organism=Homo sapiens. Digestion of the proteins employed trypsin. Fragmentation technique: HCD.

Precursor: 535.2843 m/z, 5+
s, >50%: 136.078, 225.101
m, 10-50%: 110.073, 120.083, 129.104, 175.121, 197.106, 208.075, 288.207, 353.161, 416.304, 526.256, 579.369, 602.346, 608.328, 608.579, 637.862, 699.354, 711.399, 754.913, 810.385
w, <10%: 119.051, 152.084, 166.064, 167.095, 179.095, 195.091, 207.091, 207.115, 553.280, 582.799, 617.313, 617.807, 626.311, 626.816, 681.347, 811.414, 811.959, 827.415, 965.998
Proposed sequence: SHQGLDRQELSFAARSFYYKLR [confident, 99%]
Elemental formula: C120H182N36O34
Calculated monoisotopic mass: 2671.3619 Da
Intensity explained: 77%
Bond coverage: 12 of 21
Observed mass: 2671.385 Da
Labelled peaks: 225.101 b2, 136.078 immonium Y, 754.913 y12++, 416.304 y3, 637.862 y10++, 288.207 y2, 120.083 immonium F, 579.369 y4, 711.399 y11++, 175.121 y1, 526.256 b9++, 197.106 a2, 353.161 b3, 110.073 immonium H, 602.346 y9++, 582.799 b10++, 617.313 b11-H2O++, 626.816 b11++ 13C, 617.807 b11-NH3++, 626.311 b11++, 207.091 b2-H2O, 965.998 b17++